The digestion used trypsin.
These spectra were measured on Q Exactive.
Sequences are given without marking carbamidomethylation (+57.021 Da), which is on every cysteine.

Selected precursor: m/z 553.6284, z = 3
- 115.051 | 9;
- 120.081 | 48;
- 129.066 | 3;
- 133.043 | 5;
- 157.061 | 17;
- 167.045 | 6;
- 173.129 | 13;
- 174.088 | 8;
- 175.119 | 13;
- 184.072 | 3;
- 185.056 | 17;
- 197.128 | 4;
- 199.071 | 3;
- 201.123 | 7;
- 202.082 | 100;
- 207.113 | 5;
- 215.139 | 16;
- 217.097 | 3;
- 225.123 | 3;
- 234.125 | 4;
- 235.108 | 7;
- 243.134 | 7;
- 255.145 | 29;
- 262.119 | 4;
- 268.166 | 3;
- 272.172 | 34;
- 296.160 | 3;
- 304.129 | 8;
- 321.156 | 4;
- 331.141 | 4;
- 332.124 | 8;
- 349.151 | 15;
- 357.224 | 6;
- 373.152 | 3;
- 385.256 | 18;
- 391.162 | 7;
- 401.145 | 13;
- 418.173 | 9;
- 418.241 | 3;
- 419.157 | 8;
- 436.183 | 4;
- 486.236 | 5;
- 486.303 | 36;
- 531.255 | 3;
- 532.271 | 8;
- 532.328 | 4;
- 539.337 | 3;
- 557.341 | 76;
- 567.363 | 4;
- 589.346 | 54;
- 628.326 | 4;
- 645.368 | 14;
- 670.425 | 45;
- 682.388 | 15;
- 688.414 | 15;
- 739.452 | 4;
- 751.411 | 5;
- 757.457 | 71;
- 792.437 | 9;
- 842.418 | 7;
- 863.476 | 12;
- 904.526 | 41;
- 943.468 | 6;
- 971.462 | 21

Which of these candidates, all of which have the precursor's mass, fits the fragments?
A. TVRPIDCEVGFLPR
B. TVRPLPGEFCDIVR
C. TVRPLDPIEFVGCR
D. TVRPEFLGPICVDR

Option A, TVRPIDCEVGFLPR. b and y ions that find a matching peak: 13 for A, 4 for B, 5 for C and 3 for D.

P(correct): 99%
Identified fragments: 120.081 immonium F, 133.043 immonium C(cam), 173.129 a2+, 175.119 y1+, 201.123 b2+, 255.145 y2-NH3+, 272.172 y2+, 357.224 b3+, 385.256 y3+, 486.236 b8++, 532.328 y4+, 567.363 b5+, 589.346 y5+, 682.388 b6+, 688.414 y6+, 842.418 b7+, 943.468 a8+, 971.462 b8+
Probably mixed in: SNFSLATLPR (2+, m/z 553.30): 202.082 b2+, 349.151 b3+, 436.183 b4+, 486.303 y4+, 557.341 y5+, 670.425 y6+, 757.457 y7+, 904.526 y8+